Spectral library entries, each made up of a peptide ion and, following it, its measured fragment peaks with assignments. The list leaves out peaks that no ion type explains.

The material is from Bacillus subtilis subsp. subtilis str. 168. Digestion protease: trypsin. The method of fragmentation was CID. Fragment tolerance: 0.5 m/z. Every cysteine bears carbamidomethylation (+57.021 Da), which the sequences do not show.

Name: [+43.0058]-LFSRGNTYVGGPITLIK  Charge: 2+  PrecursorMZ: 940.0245
1733.94 / 12.20 b(16) M+1, 1732.95 / 16.52 b(16), 1620.91 / 14.44 b(15) M+1, 1619.97 / 27.62 b(15), 1506.81 / 12.49 b(14),
1406.74 / 10.08 b(13) M+1, 1405.72 / 23.38 b(13), 1196.63 / 23.74 b(11) M+1, 1195.63 / 69.46 b(11), 1178.63 / 10.04 b(11)-NH3,
1139.66 / 8.54 b(10) M+1, 1138.62 / 31.19 b(10), 1082.56 / 32.03 b(9) M+1, 1081.58 / 100.00 b(9), 1064.50 / 13.68 b(9)-NH3,
1060.65 / 10.02 y(10), 1053.66 / 11.75 a(9), 983.55 / 10.64 b(8) M+1, 982.45 / 40.37 b(8), 897.71 / 10.29 y(9),
861.96 / 18.65 y(16)++, 819.44 / 16.62 b(7), 798.61 / 25.51 y(8), 741.57 / 9.46 y(7), 718.39 / 9.73 b(6),
547.34 / 11.63 b(4)
Estimated probability: 85%